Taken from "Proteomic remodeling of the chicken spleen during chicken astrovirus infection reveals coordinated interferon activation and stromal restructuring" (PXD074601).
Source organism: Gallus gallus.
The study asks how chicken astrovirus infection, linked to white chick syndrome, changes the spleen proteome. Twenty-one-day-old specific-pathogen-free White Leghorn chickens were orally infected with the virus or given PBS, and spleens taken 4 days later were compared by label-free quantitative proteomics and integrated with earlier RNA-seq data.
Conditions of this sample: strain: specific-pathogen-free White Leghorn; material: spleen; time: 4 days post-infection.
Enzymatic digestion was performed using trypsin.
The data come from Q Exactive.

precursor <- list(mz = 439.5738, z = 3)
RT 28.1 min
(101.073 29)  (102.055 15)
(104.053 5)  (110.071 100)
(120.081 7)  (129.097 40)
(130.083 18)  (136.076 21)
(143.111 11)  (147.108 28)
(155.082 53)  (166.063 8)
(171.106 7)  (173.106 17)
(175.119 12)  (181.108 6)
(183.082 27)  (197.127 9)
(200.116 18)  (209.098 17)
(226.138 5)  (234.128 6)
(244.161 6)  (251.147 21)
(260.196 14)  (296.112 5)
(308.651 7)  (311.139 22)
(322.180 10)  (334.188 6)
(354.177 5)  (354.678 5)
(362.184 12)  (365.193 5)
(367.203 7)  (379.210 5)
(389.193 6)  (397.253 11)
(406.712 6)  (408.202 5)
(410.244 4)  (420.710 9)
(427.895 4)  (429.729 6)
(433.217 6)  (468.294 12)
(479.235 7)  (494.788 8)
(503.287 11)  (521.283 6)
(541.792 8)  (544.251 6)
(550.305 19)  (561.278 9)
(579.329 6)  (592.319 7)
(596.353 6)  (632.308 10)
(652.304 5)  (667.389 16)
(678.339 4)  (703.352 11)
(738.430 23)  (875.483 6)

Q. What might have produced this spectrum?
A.
  EAQLHAAQAHLK [confident, 99%]

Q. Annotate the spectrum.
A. y2 (260.196); y3 (397.253); y4 (468.294); y5 (596.353); y6 (667.389); y7 (738.430); y8 (875.483); y9^2 (494.788); y4-17^2 (226.138); y5-17 (579.329); y8-17^2 (429.729); y10-17^2 (550.305); b3-18 (311.139); b5-18 (561.278); b6-18 (632.308); b7-18 (703.352); a1 (102.055); int. QLH (379.210); int. HAAQ (408.202); imm H (110.071)